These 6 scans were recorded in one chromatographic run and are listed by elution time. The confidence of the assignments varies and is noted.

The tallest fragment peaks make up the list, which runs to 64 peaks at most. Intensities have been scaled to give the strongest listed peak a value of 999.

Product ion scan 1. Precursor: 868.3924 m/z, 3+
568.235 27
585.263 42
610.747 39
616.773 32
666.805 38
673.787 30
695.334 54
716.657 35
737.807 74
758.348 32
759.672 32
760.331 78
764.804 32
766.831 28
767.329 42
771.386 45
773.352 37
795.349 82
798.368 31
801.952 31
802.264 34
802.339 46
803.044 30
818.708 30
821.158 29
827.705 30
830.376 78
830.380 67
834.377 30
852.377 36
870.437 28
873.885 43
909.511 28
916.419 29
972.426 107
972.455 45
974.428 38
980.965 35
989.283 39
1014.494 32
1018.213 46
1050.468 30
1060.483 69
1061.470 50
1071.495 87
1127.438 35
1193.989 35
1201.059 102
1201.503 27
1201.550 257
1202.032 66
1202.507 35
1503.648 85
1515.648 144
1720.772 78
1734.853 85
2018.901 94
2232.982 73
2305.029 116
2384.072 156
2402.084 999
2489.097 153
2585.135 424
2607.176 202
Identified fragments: 972.426 y8, 1071.495 y9, 737.807 y12^2, 2018.901 y17, 1060.483 y18^2, 2305.029 y20, 2402.084 y21, 1201.550 y21^2, 2489.097 y22, 830.376 y22^3, 585.263 b6, 773.352 b8, 766.831 b14^2, 873.885 b16^2, 2384.072 y21-18, 568.235 b6-17, 1515.648 b14-17, 767.329 b14^2 iso1
Putative peptide: NSPANTSTKDLENC(+57.02)VDVSEHQ(+0.98)EK
Chance of being right: 75%
Close rivals: another sequence or form (25%)

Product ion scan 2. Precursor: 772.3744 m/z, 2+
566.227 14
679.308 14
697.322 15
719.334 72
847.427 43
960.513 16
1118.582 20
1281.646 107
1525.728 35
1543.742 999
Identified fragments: 719.334 y7, 847.427 y8, 960.513 y9, 1118.582 y11, 1281.646 y12, 697.322 b6, 566.227 b5-18, 679.308 b6-18, 1543.742 precursor
Putative peptide: FDYGTIKPSSDGTR
Chance of being right: 90%
Close rivals: -
Specificity: one end was not made by the enzyme

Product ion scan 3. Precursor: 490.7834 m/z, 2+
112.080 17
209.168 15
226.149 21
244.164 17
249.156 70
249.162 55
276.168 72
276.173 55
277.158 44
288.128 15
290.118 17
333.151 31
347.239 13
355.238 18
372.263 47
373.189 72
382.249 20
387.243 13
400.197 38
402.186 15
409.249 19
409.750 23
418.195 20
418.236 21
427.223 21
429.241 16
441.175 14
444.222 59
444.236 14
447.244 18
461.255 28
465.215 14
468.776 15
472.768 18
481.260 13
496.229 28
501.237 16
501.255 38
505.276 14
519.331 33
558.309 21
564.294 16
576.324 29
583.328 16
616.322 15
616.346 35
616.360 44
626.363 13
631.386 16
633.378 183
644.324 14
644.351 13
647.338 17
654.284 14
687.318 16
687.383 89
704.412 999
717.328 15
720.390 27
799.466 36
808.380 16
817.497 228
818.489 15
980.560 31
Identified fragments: 244.164 y2, 372.263 y3, 519.331 y4, 633.378 y5, 704.412 y6, 817.497 y7, 409.249 y7^2, 277.158 b2, 355.238 y3-17, 616.346 y5-17, 687.383 y6-17, 444.222 b4-18, 249.162 a2, 980.560 precursor, 276.173 internal FK, 461.255 internal ANFK
Putative peptide: YLANFKPK
Chance of being right: 99%
Close rivals: -
Specificity: one end was not made by the enzyme

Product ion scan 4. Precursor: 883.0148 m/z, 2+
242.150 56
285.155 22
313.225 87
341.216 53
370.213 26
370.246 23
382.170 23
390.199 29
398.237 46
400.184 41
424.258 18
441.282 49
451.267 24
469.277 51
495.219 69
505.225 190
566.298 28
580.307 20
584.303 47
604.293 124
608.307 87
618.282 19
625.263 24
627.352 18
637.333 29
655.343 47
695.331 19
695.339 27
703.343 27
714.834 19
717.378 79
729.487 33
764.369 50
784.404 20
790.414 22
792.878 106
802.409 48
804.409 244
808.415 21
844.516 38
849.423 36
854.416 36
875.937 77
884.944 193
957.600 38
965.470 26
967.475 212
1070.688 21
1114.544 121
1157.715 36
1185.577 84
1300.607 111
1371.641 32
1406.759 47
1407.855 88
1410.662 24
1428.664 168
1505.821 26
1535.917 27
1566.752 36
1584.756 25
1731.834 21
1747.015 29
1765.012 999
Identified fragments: 729.487 y7, 844.516 y8, 957.600 y9, 1070.688 y10, 1157.715 y11, 1407.855 y13, 495.219 b4, 608.307 b5, 695.339 b6, 808.415 b7, 1406.759 b13, 1505.821 b14, 790.414 b7-18, 566.298 b10-18^2, 580.307 a5, 1765.012 precursor
Putative peptide: DIQ(+0.98)HISILDLSGIVIK
Chance of being right: 75%
Close rivals: another sequence or form (25%)

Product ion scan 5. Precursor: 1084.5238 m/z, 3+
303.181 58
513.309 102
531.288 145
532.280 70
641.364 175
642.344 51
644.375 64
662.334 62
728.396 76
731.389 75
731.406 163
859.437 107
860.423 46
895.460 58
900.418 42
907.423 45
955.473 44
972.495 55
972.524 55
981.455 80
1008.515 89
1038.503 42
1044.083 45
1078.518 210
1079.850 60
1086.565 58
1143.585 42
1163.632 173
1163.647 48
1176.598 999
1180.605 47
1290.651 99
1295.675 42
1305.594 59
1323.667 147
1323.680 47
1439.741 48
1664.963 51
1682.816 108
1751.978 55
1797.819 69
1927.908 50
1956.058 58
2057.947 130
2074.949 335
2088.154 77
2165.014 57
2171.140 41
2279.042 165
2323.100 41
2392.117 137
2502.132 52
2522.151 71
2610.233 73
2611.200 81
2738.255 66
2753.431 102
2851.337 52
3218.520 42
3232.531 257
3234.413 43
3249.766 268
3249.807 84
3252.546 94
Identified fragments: 303.181 y2, 531.288 y4, 644.375 y5, 731.406 y6, 1008.515 y8, 1176.598 y10, 1323.667 y11, 662.334 y11^2, 1682.816 y15, 1797.819 y16, 2165.014 y19, 2279.042 y20, 2392.117 y21, 2610.233 y23, 1305.594 y23^2, 2738.255 y24, 2851.337 y25, 513.309 b5, 641.364 b6, 728.396 b7, 859.437 b8, 972.524 b9, 1086.565 b10, 1143.585 b11, 1290.651 b12, 1927.908 b18, 2074.949 b19, 2057.947 b19-17, 2502.132 b23-18, 1078.518 precursor-17^3
Putative peptide: VQTALQSMLNGFYDSGTNFPANYSIDIQR isolated at M+1
Chance of being right: 90%
Close rivals: -

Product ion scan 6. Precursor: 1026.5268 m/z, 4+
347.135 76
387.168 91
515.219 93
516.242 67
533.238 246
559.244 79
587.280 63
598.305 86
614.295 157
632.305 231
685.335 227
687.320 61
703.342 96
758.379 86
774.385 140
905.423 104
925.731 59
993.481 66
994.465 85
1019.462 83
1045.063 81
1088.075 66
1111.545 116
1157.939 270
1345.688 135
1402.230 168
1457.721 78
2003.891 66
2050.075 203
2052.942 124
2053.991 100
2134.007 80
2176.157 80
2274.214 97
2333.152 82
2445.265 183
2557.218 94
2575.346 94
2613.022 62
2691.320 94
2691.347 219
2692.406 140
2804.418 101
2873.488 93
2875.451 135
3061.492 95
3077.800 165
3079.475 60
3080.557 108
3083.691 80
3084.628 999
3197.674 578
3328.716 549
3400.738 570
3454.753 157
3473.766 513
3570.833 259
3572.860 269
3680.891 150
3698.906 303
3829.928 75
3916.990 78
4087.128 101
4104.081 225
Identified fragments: 1088.075 y18^2, 2274.214 y19, 2575.346 y22, 1345.688 y23^2, 1402.230 y24^2, 3084.628 y27, 3400.738 y30, 1157.939 y31^3, 3570.833 y32, 3698.906 y33, 3829.928 y34, 3916.990 y35, 533.238 b5, 632.305 b6, 703.342 b7, 774.385 b8, 905.423 b9, 1019.462 b10, 3454.753 y31-17, 3680.891 y33-18, 387.168 b4-18, 614.295 b6-18, 685.335 b7-18
Putative peptide: SVSMQVAAMNPIALDETAVSQ(+0.98)ETIDKELEIERELLTK
Chance of being right: 70%
Close rivals: another sequence or form (30%)

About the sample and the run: Species: Chryseobacterium nematophagum. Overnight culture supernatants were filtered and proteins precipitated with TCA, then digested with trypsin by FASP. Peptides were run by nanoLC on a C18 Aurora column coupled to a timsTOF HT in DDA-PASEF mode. Experimental condition: material: culture supernatant (secreted proteins); genotype: wild type; time: overnight culture; extract: TCA precipitation. The proteins underwent trypsin digestion. Instrument | timsTOF HT.